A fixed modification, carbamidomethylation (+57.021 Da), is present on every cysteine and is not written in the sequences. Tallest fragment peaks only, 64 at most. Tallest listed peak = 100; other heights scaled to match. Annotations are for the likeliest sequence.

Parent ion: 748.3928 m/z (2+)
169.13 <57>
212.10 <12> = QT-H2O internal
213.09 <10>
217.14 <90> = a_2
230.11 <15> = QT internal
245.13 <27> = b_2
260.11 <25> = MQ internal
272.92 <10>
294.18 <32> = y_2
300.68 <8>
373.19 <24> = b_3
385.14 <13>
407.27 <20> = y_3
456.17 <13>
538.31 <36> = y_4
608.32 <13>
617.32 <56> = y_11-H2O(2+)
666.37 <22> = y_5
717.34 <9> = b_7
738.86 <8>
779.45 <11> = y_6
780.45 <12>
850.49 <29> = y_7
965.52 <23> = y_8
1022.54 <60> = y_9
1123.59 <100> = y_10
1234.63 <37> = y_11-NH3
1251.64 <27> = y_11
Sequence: LMQTGDALQMLFK
Match probability: 0.99
Molecular formula: C66H110N16O19S2 | Monoisotopic mass: 1494.7575 Da | Mass error: +9.1 ppm | Matched intensity: 82% | Bonds covered: 10 of 12 | Source protein: 3-hydroxyacyl-CoA dehydrogenase / enoyl-CoA hydratase / 3-hydroxybutyryl-CoA epimerase (SAMN05444581_101233, A0A1I3W2A7) | Protein positions: 170-182 | Species: Methylocapsa palsarum

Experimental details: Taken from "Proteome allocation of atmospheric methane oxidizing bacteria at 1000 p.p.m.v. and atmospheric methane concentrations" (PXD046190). Species in the dataset: Methylocystis rosea SV97 and Methylocapsa palsarum. The sample: strain: MG08; material: cells from filter culture. The peptides result from digestion with trypsin. Mass spectrometer Orbitrap Exploris 480, fragmentation HCD.